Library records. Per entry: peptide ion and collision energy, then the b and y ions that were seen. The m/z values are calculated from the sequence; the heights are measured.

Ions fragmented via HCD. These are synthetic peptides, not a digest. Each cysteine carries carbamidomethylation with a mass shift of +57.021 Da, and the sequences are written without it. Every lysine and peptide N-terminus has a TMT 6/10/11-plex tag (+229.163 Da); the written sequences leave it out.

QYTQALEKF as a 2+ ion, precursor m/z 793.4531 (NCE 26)
358.23=44.0 b1
521.29=27.0 b2
523.34=38.0 y2
622.34=23.0 b3
652.39=19.0 y3
710.91=100.0 b8++
750.40=21.0 b4
765.47=24.0 y4
821.44=27.0 b5
836.51=26.0 y5
934.52=19.0 b6
964.57=19.0 y6
1063.56=32.0 b7
1065.61=37.0 y7
1228.68=48.0 y8

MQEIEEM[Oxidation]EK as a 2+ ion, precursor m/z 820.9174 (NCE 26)
361.21=50.0 b1
376.28=100.0 y1
489.27=25.0 b2
505.32=25.0 y2
618.31=75.0 b3
652.35=25.0 y3
731.40=50.0 b4
781.40=25.0 y4
860.44=50.0 b5
910.44=25.0 y5
989.48=50.0 b6
1023.52=25.0 y6
1265.56=50.0 b8
1280.62=25.0 y8

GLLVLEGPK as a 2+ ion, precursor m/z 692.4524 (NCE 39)
287.19=30.0 b1
376.28=20.0 y1
400.28=65.0 b2
473.33=49.0 y2
513.36=100.0 b3
530.35=98.0 y3
612.43=92.0 b4
659.39=42.0 y4
725.51=45.0 b5
772.48=59.0 y5
854.55=52.0 b6
871.55=29.0 y6
911.58=21.0 b7
984.63=14.0 y7
1097.71=5.0 y8

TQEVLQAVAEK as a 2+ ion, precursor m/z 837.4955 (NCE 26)
331.22=32.0 b1
376.28=100.0 y1
459.28=26.0 b2
505.32=50.0 y2
576.36=88.0 y3
588.32=64.0 b3
675.42=54.0 y4
687.39=71.0 b4
746.46=69.0 y5
800.47=69.0 b5
874.52=61.0 y6
928.53=79.0 b6
987.60=69.0 y7
999.57=53.0 b7
1086.67=38.0 y8
1098.64=71.0 b8
1169.67=42.0 b9
1215.71=22.0 y9
1298.72=49.0 b10
1343.77=38.0 y10

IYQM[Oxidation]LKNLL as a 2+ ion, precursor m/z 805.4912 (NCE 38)
343.25=100.0 b1
506.32=39.0 b2
626.38=8.0 b6++
634.38=38.0 b3
683.40=15.0 b7++
716.49=26.0 y4
739.94=10.0 b8++
781.41=5.0 b4
829.57=18.0 y5
894.50=4.0 b5
976.61=2.0 y6
1104.66=2.0 y7
1267.73=5.0 y8

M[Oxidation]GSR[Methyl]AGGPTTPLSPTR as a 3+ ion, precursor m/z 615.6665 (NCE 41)
175.12=67.0 y1
276.17=2.0 y2
335.70=11.0 y6++
373.22=23.0 y3
377.21=2.0 b1
386.22=2.0 y7++
438.73=2.0 b7++
460.25=31.0 y4
537.78=3.0 b9++
573.34=16.0 y5
662.87=14.0 y13++
670.39=100.0 y6
693.37=4.0 b12++
706.39=14.0 y14++
734.90=74.0 y15++
736.89=4.0 b13++
762.41=22.0 b5
771.44=24.0 y7
872.48=12.0 y8
969.54=13.0 y9
1026.56=8.0 y10
1083.58=20.0 y11
1154.62=13.0 y12

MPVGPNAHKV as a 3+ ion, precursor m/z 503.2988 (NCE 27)
118.09=2.0 y1
306.71=57.0 y3++
342.22=21.0 y4++
361.21=36.0 b1
399.25=2.0 y5++
447.77=24.0 y6++
458.26=4.0 b2
475.34=100.0 y2
476.28=22.0 y7++
517.28=34.0 b8++
557.33=36.0 b3
574.34=28.0 y9++
612.40=58.0 y3
614.35=64.0 b4
683.44=13.0 y4
797.48=10.0 y5
825.45=14.0 b6
896.49=28.0 b7
951.56=3.0 y7

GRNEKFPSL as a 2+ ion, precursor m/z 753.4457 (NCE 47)
132.10=4.0 y1
219.13=14.0 y2
287.19=26.0 b1
316.19=23.0 y3
343.69=4.0 b4++
443.29=40.0 b2
463.26=5.0 y4
522.32=15.0 b5++
557.34=19.0 b3
595.86=5.0 b6++
686.38=100.0 b4
687.90=3.0 b8++
820.51=4.0 y5
1063.60=4.0 y7

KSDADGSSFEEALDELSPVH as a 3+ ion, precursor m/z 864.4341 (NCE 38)
156.08=100.0 y1
255.15=9.0 y2
294.22=2.0 b1++
337.73=1.0 b2++
352.20=28.0 y3
395.25=25.0 b3++
430.77=2.0 b4++
439.23=11.0 y4
488.28=34.0 b5++
516.79=6.0 b6++
552.31=1.0 y5
560.31=11.0 b7++
587.43=5.0 b1
603.82=20.0 b8++
677.36=18.0 b9++
681.36=2.0 y6
741.88=41.0 b10++
789.49=9.0 b3
796.38=2.0 y7
806.40=52.0 b11++
841.92=31.0 b12++
860.52=2.0 b4
898.46=5.0 b13++
955.97=18.0 b14++
975.55=10.0 b5
1020.49=7.0 b15++
1032.57=2.0 b6
1119.60=3.0 b7
1206.64=2.0 b8

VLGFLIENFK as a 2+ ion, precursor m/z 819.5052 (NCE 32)
329.24=100.0 b1
376.28=34.0 y1
442.32=61.0 b2
499.34=30.0 b3
523.34=24.0 y2
637.39=42.0 y3
646.41=47.0 b4
655.39=1.0 y9++
759.50=52.0 b5
766.43=46.0 y4
872.58=34.0 b6
879.51=41.0 y5
992.60=29.0 y6
1001.62=27.0 b7
1115.67=14.0 b8
1139.67=15.0 y7
1196.69=44.0 y8
1262.73=9.0 b9
1309.77=49.0 y9

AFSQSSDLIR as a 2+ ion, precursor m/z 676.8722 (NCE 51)
175.12=100.0 y1
288.20=9.0 y2
301.21=70.0 b1
401.29=29.0 y3
448.28=41.0 b2
516.31=4.0 y4
535.31=30.0 b3
663.37=14.0 b4
750.40=6.0 b5
837.43=2.0 b6
952.46=13.0 b7

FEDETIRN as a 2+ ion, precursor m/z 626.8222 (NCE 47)
133.06=7.0 y1
289.16=10.0 y2
377.24=24.0 b1
402.25=5.0 y3
503.29=9.0 y4
506.28=29.0 b2
560.80=5.0 b7++
621.31=100.0 b3
632.34=13.0 y5
747.36=3.0 y6
750.35=63.0 b4
851.40=23.0 b5

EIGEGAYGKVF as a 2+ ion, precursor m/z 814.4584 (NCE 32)
359.21=94.0 b1
472.30=47.0 b2
529.32=16.0 b3
622.41=10.0 y3
658.36=43.0 b4
679.43=35.0 y4
682.38=100.0 b9++
715.38=19.0 b5
731.92=76.0 b10++
786.42=36.0 b6
842.50=32.0 y5
913.53=11.0 y6
949.48=23.0 b7
970.56=39.0 y7
1006.50=11.0 b8
1099.60=10.0 y8
1156.62=44.0 y9
1269.70=31.0 y10